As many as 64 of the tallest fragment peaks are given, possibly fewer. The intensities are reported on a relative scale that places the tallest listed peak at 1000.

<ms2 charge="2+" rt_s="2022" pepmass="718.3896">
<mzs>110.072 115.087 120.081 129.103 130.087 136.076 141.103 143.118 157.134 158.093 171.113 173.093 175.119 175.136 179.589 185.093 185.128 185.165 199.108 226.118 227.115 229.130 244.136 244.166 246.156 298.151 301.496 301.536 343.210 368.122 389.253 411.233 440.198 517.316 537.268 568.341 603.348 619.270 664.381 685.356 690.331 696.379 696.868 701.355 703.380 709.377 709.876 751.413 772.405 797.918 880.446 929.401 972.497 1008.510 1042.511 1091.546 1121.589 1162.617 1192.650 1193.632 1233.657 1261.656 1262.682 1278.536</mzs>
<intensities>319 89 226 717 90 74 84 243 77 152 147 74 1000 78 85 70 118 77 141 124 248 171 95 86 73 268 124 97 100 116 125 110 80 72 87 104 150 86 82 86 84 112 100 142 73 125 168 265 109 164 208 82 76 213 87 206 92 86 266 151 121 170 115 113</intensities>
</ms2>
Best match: SRALQESFTAVAR
Confidence: 0.99
Other possibilities: none
PTMs: none
Precursor mass error: +4.7 ppm
Explained intensity: 54%
Backbone bonds with an ion: 10 of 12
From protein: Enoyl-CoA hydratase-related protein (OGH68_25760, A0ABY6IED3)
Protein positions: 78-90
Species: Streptomyces peucetius
Observed mass: 1434.765 Da
Order not shown by the fragments: S1-R2, T9-A10
Explained peaks:
Imm-F	120.081
AV-CO internal	143.118
AL-CO internal	157.134
y1-NH3	158.093
AV internal	171.113
TA internal	173.093
y1	175.119
AL internal	185.128
b2-NH3	227.115
y2-NH3	229.130
b2	244.136
y2	246.156
b3-NH3	298.151
b4-NH3	411.233
y5	517.316
b10-H2O++	537.268
y6	664.381
b6	685.356
prec-H2O++	709.377
prec-NH3++	709.876
y7	751.413
b7	772.405
y8	880.446
y9	1008.510
b10	1091.546
y10	1121.589
y11	1192.650
a12	1233.657
b12	1261.656

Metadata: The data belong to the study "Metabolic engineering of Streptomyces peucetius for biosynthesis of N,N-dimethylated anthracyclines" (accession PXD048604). Sample origin: Streptomyces peucetius subsp. caesius. The protease used was trypsin. The instrument was Q Exactive HF, and the fragmentation method was HCD.